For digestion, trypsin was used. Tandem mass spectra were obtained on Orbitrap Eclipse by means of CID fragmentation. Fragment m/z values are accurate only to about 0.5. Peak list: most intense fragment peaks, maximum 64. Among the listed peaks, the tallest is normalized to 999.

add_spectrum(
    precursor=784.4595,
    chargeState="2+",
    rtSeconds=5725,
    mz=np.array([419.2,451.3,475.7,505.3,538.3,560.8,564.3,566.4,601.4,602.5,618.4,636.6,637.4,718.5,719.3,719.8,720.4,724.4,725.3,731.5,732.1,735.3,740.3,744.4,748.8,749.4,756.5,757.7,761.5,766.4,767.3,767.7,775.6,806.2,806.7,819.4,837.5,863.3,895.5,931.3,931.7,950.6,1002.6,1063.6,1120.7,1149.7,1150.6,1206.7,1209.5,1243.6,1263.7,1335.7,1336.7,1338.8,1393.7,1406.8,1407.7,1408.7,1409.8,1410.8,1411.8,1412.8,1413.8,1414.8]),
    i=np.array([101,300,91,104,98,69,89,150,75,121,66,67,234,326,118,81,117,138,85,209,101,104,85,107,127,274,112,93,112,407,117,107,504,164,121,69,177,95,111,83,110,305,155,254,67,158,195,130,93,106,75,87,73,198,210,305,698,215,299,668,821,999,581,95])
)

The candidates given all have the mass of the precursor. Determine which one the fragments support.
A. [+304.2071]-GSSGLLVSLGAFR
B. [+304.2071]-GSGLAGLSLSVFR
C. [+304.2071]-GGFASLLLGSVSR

Which one? C, [+304.2071]-GGFASLLLGSVSR.

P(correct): 0.99
Marked peaks: precursor-H2O++ = 775.6, b7 = 950.6, b8 = 1063.6, b4 = 637.4, b12 = 1393.7, y7 = 731.5, b6 = 837.5, y11 = 1149.7, y10 = 1002.6, b3 = 566.4, b5 = 724.4, y12 = 1206.7, y9 = 931.7, y5 = 505.3, b2 = 419.2, a3 = 538.3, y6-NH3 = 601.4, b6-H2O = 819.4, b9 = 1120.7, y6 = 618.4